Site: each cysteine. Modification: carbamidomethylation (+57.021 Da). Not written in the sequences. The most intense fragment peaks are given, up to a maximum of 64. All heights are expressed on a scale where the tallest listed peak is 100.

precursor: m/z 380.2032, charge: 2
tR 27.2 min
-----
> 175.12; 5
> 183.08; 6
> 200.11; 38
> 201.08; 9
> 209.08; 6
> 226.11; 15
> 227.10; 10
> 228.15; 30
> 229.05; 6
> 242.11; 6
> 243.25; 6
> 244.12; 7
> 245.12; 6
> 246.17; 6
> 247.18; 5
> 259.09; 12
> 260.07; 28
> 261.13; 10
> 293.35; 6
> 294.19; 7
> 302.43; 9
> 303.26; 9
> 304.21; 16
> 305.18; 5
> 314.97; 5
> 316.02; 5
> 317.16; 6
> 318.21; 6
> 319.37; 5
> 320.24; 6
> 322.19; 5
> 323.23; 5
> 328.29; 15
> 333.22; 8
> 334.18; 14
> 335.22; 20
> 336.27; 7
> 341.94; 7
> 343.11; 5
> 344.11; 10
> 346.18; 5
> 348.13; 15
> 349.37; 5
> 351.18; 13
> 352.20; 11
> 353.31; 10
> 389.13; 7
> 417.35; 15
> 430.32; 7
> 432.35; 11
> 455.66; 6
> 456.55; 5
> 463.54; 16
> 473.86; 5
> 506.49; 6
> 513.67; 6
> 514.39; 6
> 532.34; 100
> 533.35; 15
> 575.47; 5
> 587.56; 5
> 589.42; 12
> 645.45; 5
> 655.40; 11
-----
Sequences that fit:
1. AGDVIER [toss-up, 55%]
2. GIGDIER [long shot, 5%]
Neutral mass: 758.392 Da
Fragment annotation, assuming the first: y1 at 175.12; b3-H2O at 226.11; b3 at 244.12; y2 at 304.21; y3 at 417.35

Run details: The protease here was trypsin. The mass spectrometer used for acquisition was LTQ Orbitrap XL ETD. Fragment m/z values are accurate only to about 0.5.